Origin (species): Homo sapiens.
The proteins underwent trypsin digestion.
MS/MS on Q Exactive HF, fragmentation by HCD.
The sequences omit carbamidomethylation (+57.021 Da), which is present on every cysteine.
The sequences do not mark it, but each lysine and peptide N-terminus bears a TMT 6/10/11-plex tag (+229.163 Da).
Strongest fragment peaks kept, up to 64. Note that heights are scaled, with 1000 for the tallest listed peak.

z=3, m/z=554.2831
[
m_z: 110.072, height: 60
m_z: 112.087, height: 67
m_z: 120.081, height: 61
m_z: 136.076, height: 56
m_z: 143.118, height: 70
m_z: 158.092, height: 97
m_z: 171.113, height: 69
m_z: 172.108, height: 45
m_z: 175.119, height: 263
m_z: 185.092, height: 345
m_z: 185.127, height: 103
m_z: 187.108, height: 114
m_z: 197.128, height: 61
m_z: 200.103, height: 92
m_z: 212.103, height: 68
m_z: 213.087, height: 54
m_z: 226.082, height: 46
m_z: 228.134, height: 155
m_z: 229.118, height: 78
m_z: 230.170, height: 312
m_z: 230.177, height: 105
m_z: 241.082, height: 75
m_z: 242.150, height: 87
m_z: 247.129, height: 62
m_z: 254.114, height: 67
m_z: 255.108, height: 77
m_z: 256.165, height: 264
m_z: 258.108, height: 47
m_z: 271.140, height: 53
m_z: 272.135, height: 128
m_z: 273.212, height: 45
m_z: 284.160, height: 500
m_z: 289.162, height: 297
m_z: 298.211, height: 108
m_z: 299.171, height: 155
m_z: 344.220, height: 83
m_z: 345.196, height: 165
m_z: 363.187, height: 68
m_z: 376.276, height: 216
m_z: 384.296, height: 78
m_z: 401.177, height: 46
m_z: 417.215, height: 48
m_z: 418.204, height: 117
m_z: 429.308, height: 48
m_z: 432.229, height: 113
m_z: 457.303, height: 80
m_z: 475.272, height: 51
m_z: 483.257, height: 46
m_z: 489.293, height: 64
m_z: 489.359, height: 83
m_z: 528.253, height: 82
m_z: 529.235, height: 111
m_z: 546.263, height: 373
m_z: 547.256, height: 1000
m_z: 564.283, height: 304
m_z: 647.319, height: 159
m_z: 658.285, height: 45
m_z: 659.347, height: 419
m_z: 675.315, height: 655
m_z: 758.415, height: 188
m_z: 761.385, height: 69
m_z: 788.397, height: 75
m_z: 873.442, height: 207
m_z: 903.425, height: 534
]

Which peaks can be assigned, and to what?
112.09: R-NH3 immonium, 158.09: y1-NH3, 175.12: y1, 229.12: LD internal, 230.17: cleaved tag, 242.15: QL internal, 258.11: QE internal, 272.14: y2-NH3, 289.16: y2, 345.20: b1, 401.18: y3-NH3, 418.20: y3, 432.23: b2, 528.25: y4-H2O, 546.26: y4, 547.26: b3, 647.32: a4, 658.29: b4-NH3, 659.35: y5, 675.32: b4, 758.42: y6, 788.40: b5, 873.44: y7, 903.43: b6

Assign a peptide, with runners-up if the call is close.
DSDQLDVIQENR (0.99)

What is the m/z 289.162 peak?
The signal at m/z 289.162 corresponds to y2, namely the last 2 residues (NR), charge 1+.